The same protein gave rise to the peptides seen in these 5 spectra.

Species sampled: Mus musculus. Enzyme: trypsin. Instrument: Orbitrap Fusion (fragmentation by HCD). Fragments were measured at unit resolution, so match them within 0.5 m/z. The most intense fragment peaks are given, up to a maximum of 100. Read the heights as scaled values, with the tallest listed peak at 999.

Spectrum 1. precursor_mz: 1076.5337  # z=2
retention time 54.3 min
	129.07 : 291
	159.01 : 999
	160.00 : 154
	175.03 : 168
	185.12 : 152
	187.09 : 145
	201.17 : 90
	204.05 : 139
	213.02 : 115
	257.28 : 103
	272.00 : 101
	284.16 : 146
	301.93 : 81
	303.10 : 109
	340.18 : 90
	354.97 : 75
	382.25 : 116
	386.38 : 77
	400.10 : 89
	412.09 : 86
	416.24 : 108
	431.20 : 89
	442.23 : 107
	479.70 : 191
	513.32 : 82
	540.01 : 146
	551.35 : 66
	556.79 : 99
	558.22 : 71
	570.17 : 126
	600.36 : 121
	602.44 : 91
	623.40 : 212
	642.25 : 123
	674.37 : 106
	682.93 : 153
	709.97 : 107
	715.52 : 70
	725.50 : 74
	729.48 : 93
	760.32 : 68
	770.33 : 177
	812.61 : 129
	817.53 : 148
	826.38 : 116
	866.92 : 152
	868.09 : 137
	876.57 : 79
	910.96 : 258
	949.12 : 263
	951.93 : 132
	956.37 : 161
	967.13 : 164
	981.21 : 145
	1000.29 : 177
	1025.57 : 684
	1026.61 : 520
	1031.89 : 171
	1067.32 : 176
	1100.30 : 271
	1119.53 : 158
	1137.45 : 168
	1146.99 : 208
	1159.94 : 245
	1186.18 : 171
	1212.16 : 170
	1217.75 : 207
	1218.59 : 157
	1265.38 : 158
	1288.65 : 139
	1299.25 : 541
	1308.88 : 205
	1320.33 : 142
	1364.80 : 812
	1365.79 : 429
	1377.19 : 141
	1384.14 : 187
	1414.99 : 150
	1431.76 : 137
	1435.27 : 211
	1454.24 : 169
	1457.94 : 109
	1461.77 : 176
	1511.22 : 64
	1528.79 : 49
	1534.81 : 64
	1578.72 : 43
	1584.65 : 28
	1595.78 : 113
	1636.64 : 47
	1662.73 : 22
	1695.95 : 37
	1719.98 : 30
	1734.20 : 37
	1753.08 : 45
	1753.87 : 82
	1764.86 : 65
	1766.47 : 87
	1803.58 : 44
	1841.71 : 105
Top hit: AEAGAGTTEPNQPQAEALLGAR
P(correct): 99%
Fragment matches: 1364.80 is y13+ | 1025.57 is y10+ | 1026.61 is y10+ isotope | 1365.79 is y13+ isotope | 770.33 is b9-H2O+ | 175.03 is y1+ | 682.93 is y13++ | 600.36 is y6+ | 382.25 is b5-H2O+ | 303.10 is y3+ | 416.24 is y4+ | 272.00 is b3+ | 729.48 is y7+ | 201.17 is b2+ | 400.10 is b5+ | 558.22 is b7+ | 760.32 is a9+ | 1534.81 is b16-H2O+ | 1753.08 is y17+ | 1695.95 is y16+ | 1719.98 is b18-NH3+

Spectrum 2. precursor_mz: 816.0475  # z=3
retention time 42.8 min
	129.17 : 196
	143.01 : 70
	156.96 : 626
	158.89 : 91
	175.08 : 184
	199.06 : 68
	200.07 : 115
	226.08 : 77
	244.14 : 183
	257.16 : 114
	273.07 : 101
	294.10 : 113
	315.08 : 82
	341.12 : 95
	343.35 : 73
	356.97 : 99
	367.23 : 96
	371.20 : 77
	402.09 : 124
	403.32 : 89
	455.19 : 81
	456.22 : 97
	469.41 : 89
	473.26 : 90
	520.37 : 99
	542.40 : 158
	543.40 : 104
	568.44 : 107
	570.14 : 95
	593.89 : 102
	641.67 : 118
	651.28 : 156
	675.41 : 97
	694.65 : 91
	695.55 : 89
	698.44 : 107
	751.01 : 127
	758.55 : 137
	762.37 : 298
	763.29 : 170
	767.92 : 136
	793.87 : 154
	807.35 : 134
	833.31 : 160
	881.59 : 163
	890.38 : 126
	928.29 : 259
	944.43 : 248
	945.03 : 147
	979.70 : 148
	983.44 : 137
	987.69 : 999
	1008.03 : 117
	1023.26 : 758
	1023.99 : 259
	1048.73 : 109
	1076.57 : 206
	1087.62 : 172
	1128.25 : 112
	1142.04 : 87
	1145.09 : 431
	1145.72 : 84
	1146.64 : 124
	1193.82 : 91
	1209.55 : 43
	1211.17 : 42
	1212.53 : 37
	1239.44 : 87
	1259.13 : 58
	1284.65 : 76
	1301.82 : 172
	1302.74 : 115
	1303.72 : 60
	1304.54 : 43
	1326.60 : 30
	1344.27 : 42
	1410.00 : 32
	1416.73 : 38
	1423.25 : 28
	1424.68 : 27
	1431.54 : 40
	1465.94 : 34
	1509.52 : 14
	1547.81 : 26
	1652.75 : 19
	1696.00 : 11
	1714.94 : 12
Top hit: ASNEASGGSRLDPQDQASGGSWIR
P(correct): 99%
Fragment matches: 987.69 is y19++ | 1023.26 is y20++ | 156.96 is y1-H2O+ | 762.37 is y7+ | 944.43 is y9-NH3+ or y18++ | 1076.57 is y10+ | 175.08 is y1+ | 1087.62 is y21++ | 763.29 is y7+ isotope | 833.31 is y8+ | 651.28 is y12++ | 807.35 is b16++ | 402.09 is b4+ | 273.07 is b3+ | 456.22 is y3-H2O+ or b5-NH3+ | 675.41 is y6+ | 473.26 is b5+ | 455.19 is b5-H2O+ | 1284.65 is y12-NH3+ | 1416.73 is y13+

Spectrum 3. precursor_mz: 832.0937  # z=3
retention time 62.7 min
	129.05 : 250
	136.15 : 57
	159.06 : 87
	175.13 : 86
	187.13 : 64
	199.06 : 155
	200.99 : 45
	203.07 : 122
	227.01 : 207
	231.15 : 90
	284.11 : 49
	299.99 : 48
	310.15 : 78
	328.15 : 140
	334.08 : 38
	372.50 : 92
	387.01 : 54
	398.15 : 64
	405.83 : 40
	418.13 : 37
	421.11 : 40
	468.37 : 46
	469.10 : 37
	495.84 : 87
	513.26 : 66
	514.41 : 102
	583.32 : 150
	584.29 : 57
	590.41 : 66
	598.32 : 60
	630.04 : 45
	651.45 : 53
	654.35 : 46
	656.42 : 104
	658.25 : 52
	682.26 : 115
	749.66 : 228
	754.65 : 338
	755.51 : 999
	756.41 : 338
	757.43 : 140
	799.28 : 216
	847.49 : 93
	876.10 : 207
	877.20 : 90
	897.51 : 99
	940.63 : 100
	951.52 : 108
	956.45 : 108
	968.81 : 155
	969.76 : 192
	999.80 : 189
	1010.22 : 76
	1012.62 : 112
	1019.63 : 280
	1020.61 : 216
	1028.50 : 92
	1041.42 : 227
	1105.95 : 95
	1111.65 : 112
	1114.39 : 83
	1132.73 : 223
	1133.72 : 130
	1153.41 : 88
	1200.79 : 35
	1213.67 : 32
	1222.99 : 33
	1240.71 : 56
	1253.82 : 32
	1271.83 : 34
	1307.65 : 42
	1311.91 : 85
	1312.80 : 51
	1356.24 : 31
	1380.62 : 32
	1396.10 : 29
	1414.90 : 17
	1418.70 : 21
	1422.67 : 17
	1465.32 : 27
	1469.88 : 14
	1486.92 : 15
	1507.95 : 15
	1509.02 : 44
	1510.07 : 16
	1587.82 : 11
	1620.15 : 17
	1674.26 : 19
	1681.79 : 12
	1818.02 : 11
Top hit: TEPETGEGGEPVAEVDSKVPVLVR
P(correct): 99%
Fragment matches: 755.51 is y22+++ | 754.65 is y14++ | 1019.63 is y20++ | 1132.73 is y22++ | 799.28 is b16++ | 876.10 is y17++ | 968.81 is y19++ | 583.32 is y5+ | 328.15 is b3+ | 203.07 is a2+ | 1111.65 is y10+ | 1012.62 is y9+ | 956.45 is b19++ | 656.42 is y12++ | 940.63 is y18++ | 897.51 is y8+ | 847.49 is y16++ | 231.15 is b2+ | 175.13 is y1+ | 310.15 is b3-H2O+ | 584.29 is y5+ isotope | 1240.71 is y11+ | 468.37 is y4-H2O+ | 405.83 is y7++ | 1507.95 is y14+

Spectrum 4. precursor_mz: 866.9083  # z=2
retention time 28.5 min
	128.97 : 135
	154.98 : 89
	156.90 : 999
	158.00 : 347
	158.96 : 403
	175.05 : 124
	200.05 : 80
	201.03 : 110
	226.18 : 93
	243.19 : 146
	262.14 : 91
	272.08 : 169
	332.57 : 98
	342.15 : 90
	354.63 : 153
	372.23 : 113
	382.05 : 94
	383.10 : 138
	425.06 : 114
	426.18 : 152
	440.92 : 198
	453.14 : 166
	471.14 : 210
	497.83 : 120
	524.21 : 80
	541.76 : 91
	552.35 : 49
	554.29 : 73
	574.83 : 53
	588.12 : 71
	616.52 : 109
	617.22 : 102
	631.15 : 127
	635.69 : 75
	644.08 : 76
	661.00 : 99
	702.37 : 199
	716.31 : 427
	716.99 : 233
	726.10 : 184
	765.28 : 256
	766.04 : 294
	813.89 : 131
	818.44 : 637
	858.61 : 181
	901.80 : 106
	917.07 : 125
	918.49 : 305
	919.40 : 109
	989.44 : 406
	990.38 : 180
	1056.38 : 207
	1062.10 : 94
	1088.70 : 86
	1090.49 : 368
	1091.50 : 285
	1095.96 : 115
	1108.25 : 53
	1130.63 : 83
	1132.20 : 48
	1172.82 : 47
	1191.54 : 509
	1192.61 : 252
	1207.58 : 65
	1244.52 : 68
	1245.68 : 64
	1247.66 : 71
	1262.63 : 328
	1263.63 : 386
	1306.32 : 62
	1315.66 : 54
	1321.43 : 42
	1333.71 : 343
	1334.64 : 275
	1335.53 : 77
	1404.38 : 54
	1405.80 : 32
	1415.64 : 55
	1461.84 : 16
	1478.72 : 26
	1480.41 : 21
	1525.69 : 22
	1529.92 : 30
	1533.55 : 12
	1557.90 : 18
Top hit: AEAGAAATTASEAGAEAGAR
P(correct): 99%
Fragment matches: 1191.54 is y13+ | 716.31 is a9+ | 989.44 is y11+ | 1090.49 is y12+ | 1333.71 is y15+ | 1262.63 is y14+ | 918.49 is y10+ | 1091.50 is y12+ isotope | 1334.64 is y15+ isotope | 1192.61 is y13+ isotope | 471.14 is b6+ | 702.37 is y8+ | 990.38 is y11+ isotope | 272.08 is b3+ | 453.14 is b6-H2O+ | 175.05 is y1+ | 372.23 is a5+ | 201.03 is b2+ | 919.40 is y10+ isotope | 524.21 is b7-H2O+ | 1244.52 is y14-H2O+ | 1245.68 is y14-H2O+ isotope | 1315.66 is y15-H2O+ | 1461.84 is y17+

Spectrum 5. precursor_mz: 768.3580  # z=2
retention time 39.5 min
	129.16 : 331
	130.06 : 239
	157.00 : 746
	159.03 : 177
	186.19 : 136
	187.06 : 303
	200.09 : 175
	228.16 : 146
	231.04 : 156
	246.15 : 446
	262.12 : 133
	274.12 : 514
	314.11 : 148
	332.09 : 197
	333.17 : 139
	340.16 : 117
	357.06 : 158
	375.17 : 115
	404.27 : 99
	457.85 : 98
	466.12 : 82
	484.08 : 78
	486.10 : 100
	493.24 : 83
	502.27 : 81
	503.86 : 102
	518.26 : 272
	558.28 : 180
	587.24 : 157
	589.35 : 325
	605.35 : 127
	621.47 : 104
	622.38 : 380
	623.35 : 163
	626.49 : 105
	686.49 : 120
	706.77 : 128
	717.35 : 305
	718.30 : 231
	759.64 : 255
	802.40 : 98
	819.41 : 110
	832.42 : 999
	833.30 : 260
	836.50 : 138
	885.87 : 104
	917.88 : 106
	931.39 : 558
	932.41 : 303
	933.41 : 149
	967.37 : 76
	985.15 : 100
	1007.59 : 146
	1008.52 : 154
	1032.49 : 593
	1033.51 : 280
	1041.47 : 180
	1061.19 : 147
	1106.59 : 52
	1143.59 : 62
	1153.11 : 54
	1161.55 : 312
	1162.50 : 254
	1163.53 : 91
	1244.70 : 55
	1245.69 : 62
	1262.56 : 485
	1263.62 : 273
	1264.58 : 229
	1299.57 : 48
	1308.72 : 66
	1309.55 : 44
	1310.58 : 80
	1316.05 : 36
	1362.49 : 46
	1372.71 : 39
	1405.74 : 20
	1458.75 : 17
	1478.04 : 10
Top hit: SWTETVDQANAASR
P(correct): 99%
Fragment matches: 832.42 is y8+ | 1032.49 is y10+ | 931.39 is y9+ | 274.12 is b2+ | 1262.56 is y12+ | 246.15 is a2+ | 589.35 is y6+ | 1161.55 is y11+ | 717.35 is y7+ | 932.41 is y9+ isotope | 1033.51 is y10+ isotope | 1263.62 is y12+ isotope | 518.26 is y5+ | 833.30 is y8+ isotope | 759.64 is prec-H2O++ | 1162.50 is y11+ isotope | 159.03 is imm. W | 357.06 is b3-H2O+ | 587.24 is b5-H2O+ | 333.17 is y3+ | 262.12 is y2+ | 605.35 is b5+ | 375.17 is b3+ | 819.41 is b7+ | 486.10 is b4-H2O+ | 404.27 is y4+ | 1143.59 is y11-H2O+ | 1245.69 is y12-NH3+ | 1244.70 is y12-H2O+

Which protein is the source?
Armadillo repeat containing, X-linked 4 (Armcx4, E9PWM3).